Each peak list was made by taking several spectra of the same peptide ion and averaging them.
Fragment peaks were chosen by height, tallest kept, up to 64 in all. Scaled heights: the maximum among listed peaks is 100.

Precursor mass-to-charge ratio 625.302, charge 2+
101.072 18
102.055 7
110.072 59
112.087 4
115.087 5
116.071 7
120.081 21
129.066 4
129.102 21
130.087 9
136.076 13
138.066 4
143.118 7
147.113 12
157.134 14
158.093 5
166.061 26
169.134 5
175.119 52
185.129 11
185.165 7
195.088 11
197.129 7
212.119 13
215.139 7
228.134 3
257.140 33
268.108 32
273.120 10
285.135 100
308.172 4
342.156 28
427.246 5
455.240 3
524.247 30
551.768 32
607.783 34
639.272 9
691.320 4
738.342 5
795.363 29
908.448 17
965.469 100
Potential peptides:
  FHGLGVDAYDR (prob. 99%)
Mods: none
Formula: C56H80N16O17
Monoisotopic mass: 1248.5887 Da
Matched intensity: 69%
Cleavages seen: 8 of 10
Organism: Escherichia coli
Residues whose order the peaks leave open: A8-D10
What each peak is: 175.12 = y1, 524.25 = y4, 639.27 = y5, 738.34 = y6, 795.36 = y7, 908.45 = y8, 965.47 = y9, 551.77 = y10 2+, 285.14 = b2, 342.16 = b3, 455.24 = b4, 158.09 = y1-NH3, 273.12 = y2-NH3, 257.14 = a2, 427.25 = a4, 195.09 = int. HG, 228.13 = int. GLG, 308.17 = int. HGL, 110.07 = Imm-H, 112.09 = Imm-R-NH3, 120.08 = Imm-F, 136.08 = Imm-Y

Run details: Taxonomy: Escherichia coli. Fragmentation was done with HCD.